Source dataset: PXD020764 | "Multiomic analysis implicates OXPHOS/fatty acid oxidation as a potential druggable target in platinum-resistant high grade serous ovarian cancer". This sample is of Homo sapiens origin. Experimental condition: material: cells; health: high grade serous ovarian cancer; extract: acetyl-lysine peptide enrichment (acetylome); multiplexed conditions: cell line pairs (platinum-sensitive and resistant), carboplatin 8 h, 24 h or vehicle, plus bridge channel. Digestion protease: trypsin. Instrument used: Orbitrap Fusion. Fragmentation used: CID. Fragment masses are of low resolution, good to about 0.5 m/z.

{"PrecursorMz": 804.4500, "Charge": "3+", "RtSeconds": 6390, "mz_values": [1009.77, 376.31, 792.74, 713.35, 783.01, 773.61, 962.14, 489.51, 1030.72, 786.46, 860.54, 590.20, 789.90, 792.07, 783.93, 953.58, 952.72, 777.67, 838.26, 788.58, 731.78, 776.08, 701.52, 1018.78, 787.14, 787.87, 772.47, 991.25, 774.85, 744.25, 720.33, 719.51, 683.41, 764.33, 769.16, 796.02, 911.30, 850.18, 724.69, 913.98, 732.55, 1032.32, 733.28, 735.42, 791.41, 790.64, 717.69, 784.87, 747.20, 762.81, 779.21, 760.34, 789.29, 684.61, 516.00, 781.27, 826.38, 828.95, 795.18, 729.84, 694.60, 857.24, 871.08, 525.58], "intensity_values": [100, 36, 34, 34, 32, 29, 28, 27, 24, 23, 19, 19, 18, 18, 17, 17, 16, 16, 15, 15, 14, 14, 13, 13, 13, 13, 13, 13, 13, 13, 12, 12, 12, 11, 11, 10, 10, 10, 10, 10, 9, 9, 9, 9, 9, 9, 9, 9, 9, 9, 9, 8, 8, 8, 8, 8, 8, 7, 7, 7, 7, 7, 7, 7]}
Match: [TMT6plex]-TLFVK[Acetyl]GLSEDTTEETLK[TMT6plex] [99%]
PTMs: a TMT 6/10/11-plex tag on the N-terminus, acetylation on K5 and a TMT 6/10/11-plex tag on K17; Molecular formula: C102[13C]8H181N21[15N]2O36; Calculated monoisotopic mass: 2410.3249 Da; Bond coverage: 6 of 16; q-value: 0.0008; Measured neutral mass: 2410.328 Da
Labelled peaks: {"y1": 376.31, "y2": 489.51, "b7++": 516.00, "y16+++": 694.60, "y4": 719.51, "b12-H2O++": 773.61, "b5": 860.54, "y14++ or b14++": 911.30, "b15++": 962.14, "b16-H2O++": 1009.77, "b16++": 1018.78, "b7": 1030.72}